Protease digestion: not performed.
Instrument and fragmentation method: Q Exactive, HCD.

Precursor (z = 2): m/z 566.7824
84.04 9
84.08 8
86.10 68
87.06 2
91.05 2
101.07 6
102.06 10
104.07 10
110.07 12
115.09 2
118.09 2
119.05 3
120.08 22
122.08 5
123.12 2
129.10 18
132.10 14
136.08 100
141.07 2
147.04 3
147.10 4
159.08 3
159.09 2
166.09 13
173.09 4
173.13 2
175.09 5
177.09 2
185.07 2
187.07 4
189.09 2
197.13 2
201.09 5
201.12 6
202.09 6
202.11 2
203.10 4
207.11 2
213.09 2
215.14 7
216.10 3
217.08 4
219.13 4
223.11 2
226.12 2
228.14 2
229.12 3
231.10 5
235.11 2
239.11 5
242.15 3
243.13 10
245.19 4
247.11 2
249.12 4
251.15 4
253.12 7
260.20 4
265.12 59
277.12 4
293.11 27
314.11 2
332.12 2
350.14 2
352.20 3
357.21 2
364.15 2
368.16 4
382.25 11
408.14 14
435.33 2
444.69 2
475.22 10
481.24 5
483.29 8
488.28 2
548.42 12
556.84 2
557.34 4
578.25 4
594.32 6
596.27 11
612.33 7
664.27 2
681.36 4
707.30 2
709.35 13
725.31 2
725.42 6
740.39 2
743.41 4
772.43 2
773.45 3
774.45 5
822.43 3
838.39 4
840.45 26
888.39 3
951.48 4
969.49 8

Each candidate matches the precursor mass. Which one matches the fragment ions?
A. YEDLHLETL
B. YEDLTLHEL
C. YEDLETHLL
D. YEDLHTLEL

Final answer: C, YEDLETHLL. The counts of b and y ions that match are 7 for A, 7 for B, 12 for C and 7 for D.

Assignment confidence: 99%
Identified fragments: 136.08 (immonium Y); 86.10 (immonium L/I); 265.12 (a2); 293.11 (b2); 840.45 (y7); 408.14 (b3); 132.10 (y1); 110.07 (immonium H); 382.25 (y3); 243.13 (int LE); 102.06 (immonium E); 84.04 (immonium E-H2O); 483.29 (y4); 969.49 (y8); 612.33 (y5); 215.14 (int LE-CO); 725.42 (y6); 201.12 (int DL-CO); 594.32 (y5-H2O); 231.10 (int ET); 481.24 (int LETH); 239.11 (int TH); 203.10 (int ET-CO); 251.15 (int HL); 245.19 (y2); 368.16 (int ETH); 951.48 (y8-H2O); 229.12 (int DL); 352.20 (int THL); 242.15 (y4++); 822.43 (y7-H2O); 444.69 (b7++); 213.09 (int ET-H2O); 350.14 (int ETH-H2O)